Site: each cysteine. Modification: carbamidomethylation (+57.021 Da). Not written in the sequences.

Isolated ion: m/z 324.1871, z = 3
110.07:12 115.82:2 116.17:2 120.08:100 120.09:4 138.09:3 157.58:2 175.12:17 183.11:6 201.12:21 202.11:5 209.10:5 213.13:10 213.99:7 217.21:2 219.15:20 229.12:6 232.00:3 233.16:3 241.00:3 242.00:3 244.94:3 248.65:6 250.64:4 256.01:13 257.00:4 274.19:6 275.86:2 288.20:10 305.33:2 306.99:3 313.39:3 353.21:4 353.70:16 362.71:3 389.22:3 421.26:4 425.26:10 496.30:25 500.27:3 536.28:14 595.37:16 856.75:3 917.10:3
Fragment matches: y1+ +R = 175.12; y2+ +L = 288.20; y3+ +H = 425.26; y3++ = 213.13; y4+ +A = 496.30; y4++ = 248.65; y5+ +V = 595.37; y6++ +Q[+0.9840] = 362.71; a2+ = 219.15; internal VQ[+0.9840]-CO = 201.12; internal AH = 209.10; internal VQ[+0.9840] = 229.12; internal VAHL = 421.26; Imm-H = 110.07; Imm-F = 120.08
Top candidate: FVQ[+0.9840]VAHLR [0.99]
Mods: deamidation on Q3 | Formula: C45H71N13O11 | Theoretical neutral mass: 969.5396 Da | Precursor mass error: -0.1 ppm | Order taken from the database: F1-V2

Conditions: The biological source of the sample is Homo sapiens. Digestion enzyme: trypsin. Fragmented using HCD.